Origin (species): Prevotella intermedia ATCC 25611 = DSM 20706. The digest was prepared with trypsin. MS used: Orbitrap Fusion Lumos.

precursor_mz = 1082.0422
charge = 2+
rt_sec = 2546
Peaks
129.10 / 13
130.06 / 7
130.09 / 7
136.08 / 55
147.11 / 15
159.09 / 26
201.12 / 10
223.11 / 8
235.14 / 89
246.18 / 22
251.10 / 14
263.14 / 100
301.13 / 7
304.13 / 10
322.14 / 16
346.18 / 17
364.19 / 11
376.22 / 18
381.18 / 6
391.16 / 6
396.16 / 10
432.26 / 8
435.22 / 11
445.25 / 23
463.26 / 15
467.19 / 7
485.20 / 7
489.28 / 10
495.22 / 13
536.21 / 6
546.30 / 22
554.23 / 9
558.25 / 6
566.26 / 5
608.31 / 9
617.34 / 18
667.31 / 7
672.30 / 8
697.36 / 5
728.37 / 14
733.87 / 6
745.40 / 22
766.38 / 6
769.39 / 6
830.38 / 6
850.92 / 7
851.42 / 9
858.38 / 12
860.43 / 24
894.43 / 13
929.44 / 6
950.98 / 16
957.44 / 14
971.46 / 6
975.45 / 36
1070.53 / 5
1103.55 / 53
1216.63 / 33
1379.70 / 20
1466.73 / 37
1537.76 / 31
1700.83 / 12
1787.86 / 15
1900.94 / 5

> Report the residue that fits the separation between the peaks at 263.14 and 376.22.
Between the peaks lies a gap of 113.08, matching leucine or isoleucine (L/I), for which the residue mass is 113.08.

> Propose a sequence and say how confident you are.
YVLSYASYIKDDQAGGWVK
Posterior probability: 99%
Other contenders: none

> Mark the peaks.
b2 (263.14); a2 (235.14); Imm-Y (136.08); y10 (1103.55); y13 (1466.73); y9 (975.45); y11 (1216.63); y14 (1537.76); Imm-W (159.09); y8 (860.43); b4-H2O (445.25); y5 (546.30); y2 (246.18); y7 (745.40); y12 (1379.70); b3 (376.22); y6 (617.34); internal LSY-H2O (346.18); internal SYA (322.14); y17^2 (950.98); y1 (147.11); b4 (463.26); y16 (1787.86); y7-NH3 (728.37); internal SY (251.10); y9-H2O (957.44); y16^2 (894.43); y1-H2O (129.10); y15 (1700.83); internal LSYA (435.22); internal LSY (364.19); internal LS (201.12); y4 (489.28); internal SYA-H2O (304.13); b5-H2O (608.31); y15^2 13C (851.42); internal SY-CO (223.11); y3 (432.26); y1-NH3 (130.09); y15^2 (850.92); internal GGW (301.13); internal YASY (485.20); b8-H2O (929.44); y13^2 (733.87); b7-H2O (766.38); y14^2 (769.39); y17 (1900.94); b6 (697.36)

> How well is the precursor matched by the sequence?
Calculation gives m/z 1082.0415, hence an error of +0.7 ppm.

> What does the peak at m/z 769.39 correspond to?
m/z: 769.39 | Ion: y14^2 | Description: the last 14 residues (ASYIKDDQAGGWVK), charge 2+

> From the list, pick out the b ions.
b2, b3, b4 and b6.

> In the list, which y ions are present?
y1, y2, y3, y4, y5, y6, y7, y8, y9, y10, y11, y12, y13, y14, y15, y16 and y17.